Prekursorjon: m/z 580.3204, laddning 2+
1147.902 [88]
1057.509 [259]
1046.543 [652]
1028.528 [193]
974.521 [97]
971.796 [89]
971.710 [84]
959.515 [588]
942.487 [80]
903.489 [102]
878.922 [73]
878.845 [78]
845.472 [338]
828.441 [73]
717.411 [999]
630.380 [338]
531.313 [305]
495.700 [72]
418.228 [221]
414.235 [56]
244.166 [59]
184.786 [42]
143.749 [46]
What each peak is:
717.411	y7
1046.543	y10
959.515	y9
845.472	y8
630.380	y6
531.313	y5
418.228	y4
1028.528	y10-H2O
942.487	y9-NH3
828.441	y8-NH3
244.166	y2
414.235	y8-H2O 2+
Rank 1: LSNQSVISSPK
Certainty: almost certain, 99%
Modifications: none
Formula: C49H86N14O18
Monoisotopic mass: 1158.6245 Da
Precursor mass error: +1.5 ppm
Matched intensity: 79%
Backbone bonds with an ion: 8 of 10
Measured neutral mass: 1158.626 Da
Order taken from the database: P10-K11

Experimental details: Sample species: Spironucleus salmonicida. Sample details: extract: native anti-HA co-immunoprecipitation eluate. Digestion enzyme: trypsin. The instrument was Orbitrap Fusion Lumos.